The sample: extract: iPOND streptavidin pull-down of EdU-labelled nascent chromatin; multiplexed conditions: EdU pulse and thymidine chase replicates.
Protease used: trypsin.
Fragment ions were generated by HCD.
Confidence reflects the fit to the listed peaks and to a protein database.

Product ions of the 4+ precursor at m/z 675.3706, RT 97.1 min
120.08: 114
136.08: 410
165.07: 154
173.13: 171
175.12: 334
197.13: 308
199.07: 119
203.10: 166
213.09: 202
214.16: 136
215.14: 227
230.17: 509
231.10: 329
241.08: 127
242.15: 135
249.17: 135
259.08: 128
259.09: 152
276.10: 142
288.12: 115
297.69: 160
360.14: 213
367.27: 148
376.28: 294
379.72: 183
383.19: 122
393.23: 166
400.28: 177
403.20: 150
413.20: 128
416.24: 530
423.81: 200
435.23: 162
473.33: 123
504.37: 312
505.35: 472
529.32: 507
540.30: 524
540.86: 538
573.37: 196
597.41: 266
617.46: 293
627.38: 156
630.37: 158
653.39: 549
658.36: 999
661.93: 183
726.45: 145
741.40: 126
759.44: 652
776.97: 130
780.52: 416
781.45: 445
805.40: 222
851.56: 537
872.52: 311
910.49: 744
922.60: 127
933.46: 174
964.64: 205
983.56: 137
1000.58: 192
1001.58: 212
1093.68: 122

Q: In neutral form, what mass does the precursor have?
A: 2697.453 Da, from (m/z − 1.00728) × 4.

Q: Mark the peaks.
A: {"y5++": 540.86, "whole tag": 230.17, "y4++": 505.35, "imm Y": 136.08, "y1": 376.28, "y6++": 597.41, "y3++": 423.81, "y7++": 661.93, "y2++": 367.27, "y8++": 726.45, "y9++": 776.97}

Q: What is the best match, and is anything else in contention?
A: ADLEM(ox)QIESLTEELAYLK(tmt)K(tmt)
P(correct): 0.99
Not ruled out: none

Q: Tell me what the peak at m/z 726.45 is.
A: The peak at m/z 726.45 is assigned to y8++, which represents the last 8 residues (EELAYLKK), charge 2+.

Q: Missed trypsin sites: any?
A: Yes; the enzyme missed 1, after K18.